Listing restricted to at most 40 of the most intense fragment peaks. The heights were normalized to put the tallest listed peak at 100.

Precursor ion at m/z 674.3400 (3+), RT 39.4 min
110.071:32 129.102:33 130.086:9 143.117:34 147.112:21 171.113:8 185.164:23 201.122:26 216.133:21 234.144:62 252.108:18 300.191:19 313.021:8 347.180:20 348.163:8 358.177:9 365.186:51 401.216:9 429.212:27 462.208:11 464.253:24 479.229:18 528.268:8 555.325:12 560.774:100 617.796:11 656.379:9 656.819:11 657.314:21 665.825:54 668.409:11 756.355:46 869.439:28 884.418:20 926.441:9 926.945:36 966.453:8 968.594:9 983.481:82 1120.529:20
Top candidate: (ac)-REMSKLNHNLYEVMSK - very likely, 90%
PTMs: acetylation on the N-terminus
Chemical formula: C86H141N25O27S2
Share of listed intensity explained: 65%
Cleavages seen: 9 of 15
Protein match: Bridging integrator 2 (BIN2, Q9UBW5)
Position in protein: 222-237
Organism: Homo sapiens
Stretches of unproven order: R1-L6, Y11-E12
Peaks accounted for: {"110.071": "imm(H)", "129.102": "y1-H2O", "130.086": "y1-NH3", "147.112": "y1", "216.133": "y2-H2O", "234.144": "y2", "252.108": "internal NH", "365.186": "y3", "464.253": "y4", "560.774": "y9++", "617.796": "y10++", "665.825": "y11-NH3++", "756.355": "y6", "869.439": "y7", "884.418": "b7-NH3", "966.453": "y8-NH3", "983.481": "y8", "1120.529": "y9"}

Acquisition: The material is from Homo sapiens. Fragmentation = HCD.